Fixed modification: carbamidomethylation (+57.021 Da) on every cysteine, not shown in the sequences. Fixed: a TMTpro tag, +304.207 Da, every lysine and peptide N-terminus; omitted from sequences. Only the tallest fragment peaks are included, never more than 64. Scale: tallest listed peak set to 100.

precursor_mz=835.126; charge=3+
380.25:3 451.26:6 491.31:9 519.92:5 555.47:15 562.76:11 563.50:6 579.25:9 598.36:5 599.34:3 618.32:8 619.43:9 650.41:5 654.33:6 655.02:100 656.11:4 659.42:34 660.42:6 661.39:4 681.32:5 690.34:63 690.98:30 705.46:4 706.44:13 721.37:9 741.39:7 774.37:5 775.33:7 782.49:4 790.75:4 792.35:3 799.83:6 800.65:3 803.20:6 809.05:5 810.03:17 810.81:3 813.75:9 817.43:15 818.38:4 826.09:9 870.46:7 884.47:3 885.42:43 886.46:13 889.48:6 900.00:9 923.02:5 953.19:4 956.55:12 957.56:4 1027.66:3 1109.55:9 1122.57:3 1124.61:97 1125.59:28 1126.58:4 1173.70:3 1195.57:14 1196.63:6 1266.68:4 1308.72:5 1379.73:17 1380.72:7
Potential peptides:
1) SVPAPGGPAAQAAPAAPGLSLGEGR: very strong
Mods: only the fixed ones
Elemental formula: C103[13C]7H180N30[15N]2O34
Theoretical neutral mass: 2502.3515 Da
Share of listed intensity explained: 72%
Protein match: Transcription termination factor 2 (TTF2, Q9UNY4)
Organism: Homo sapiens
Peptide ends: one end was not made by the enzyme
Order not shown by the fragments: S1-V2, P3-A4, P5-G7, P8-A10, P17-L19, S20-R25
Fragment ions:
| m/z | ion |
|---|---|
| 491.31 | b2 |
| 555.47 | b10²⁺ |
| 562.76 | y12²⁺ |
| 598.36 | y13²⁺ |
| 618.32 | y6 |
| 619.43 | b11²⁺ |
| 655.02 | b12²⁺ |
| 659.42 | b4 |
| 660.42 | b4 13C |
| 690.34 | b13²⁺ |
| 810.03 | b16²⁺ |
| 817.43 | y18²⁺ |
| 870.46 | b7 |
| 885.42 | y9 |
| 886.46 | y9 13C |
| 923.02 | y21²⁺ |
| 956.55 | y10 |
| 957.56 | y10 13C |
| 1027.66 | y11 |
| 1109.55 | b10 |
| 1124.61 | y12 |
| 1125.59 | y12 13C |
| 1195.57 | y13 |
| 1196.63 | y13 13C |
| 1266.68 | y14 |
| 1308.72 | b12 |
| 1379.73 | b13 |
| 1380.72 | b13 13C |

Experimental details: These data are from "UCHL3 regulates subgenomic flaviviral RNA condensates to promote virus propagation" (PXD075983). Sample source (organism): Homo sapiens. Sample conditions: strain: HEK293; material: streptavidin pulldown of cell lysate; extract: biotinylated proteins (BASU proximity labelling, streptavidin enrichment); mixed conditions: ZIKV sfRNA-BoxB or control RNA motif, Zika virus or mock infection. Proteins were subjected to digestion with trypsin. Acquisition: CID on Q Exactive HF. Fragment tolerance: 0.5 m/z.